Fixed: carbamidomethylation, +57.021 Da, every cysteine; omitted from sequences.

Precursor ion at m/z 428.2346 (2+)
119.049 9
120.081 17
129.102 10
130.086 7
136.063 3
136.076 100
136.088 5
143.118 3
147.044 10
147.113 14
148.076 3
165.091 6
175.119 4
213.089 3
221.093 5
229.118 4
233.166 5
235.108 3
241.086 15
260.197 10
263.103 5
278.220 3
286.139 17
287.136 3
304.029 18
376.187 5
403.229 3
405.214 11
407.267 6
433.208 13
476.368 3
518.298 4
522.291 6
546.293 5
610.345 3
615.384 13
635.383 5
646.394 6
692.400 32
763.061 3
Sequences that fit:
* YGLDFIK: firm
PTMs: none
Precursor mass error: +1.0 ppm
Bond coverage: 6 of 6
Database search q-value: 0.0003
Precursor neutral mass: 854.455 Da
Order taken from the database: none
Fragment annotation:
120.081,immonium F
129.102,y1-H2O
130.086,y1-NH3
136.076,immonium Y
147.113,y1
221.093,b2
229.118,int LD
235.108,int DF-CO
260.197,y2
263.103,int DF
286.139,int GLD
376.187,int LDF
407.267,y3
433.208,int GLDF
522.291,y4
635.383,y5
692.400,y6

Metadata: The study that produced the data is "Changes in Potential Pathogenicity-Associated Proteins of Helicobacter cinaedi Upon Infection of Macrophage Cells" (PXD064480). Sampled organism(s): Helicobacter cinaedi CCUG 18818 = ATCC BAA-847. Conditions of this sample: strain: ATCC BAA-847. Digestion protease: trypsin. Recorded on Q Exactive HF.